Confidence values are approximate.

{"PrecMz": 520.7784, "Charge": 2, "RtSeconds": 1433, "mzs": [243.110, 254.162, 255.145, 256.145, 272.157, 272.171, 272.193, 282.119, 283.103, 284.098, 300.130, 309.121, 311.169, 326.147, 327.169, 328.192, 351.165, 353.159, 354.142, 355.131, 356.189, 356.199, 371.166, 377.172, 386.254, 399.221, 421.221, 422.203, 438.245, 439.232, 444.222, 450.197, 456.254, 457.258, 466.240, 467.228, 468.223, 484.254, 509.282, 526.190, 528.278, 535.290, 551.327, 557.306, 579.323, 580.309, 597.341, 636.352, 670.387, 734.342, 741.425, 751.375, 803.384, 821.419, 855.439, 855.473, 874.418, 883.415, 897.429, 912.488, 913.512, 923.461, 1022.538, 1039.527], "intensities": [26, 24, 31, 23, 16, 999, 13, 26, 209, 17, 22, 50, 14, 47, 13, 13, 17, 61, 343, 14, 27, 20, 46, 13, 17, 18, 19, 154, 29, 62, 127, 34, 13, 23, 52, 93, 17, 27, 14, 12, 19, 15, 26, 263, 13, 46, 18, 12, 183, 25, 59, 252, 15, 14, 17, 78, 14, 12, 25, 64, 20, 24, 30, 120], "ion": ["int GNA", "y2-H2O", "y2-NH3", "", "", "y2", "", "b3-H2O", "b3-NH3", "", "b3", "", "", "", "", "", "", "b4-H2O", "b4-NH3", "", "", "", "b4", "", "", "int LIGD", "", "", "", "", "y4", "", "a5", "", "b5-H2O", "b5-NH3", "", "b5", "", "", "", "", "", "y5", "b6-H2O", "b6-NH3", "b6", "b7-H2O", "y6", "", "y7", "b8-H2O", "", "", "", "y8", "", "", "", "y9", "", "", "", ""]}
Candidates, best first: {"QGNALIGDPR": 0.99}
Modified residues: none | Chemical formula: C43H73N15O15 | Theoretical neutral mass: 1039.5411 Da | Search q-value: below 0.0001 | From protein: Beta-lactamase class C family protein (CCNA_00255, A0A0H3C4U3) | Location: 353-362 | Protein's organism: Caulobacter vibrioides

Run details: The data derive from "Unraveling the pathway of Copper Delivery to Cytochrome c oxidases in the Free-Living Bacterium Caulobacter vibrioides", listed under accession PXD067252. This sample is of Caulobacter vibrioides NA1000 origin. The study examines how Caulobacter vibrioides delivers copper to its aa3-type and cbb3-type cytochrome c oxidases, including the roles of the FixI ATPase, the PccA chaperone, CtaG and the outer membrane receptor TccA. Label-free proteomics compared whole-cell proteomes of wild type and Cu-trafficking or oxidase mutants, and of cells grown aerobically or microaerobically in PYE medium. Protease used: trypsin. The data come from timsTOF Pro.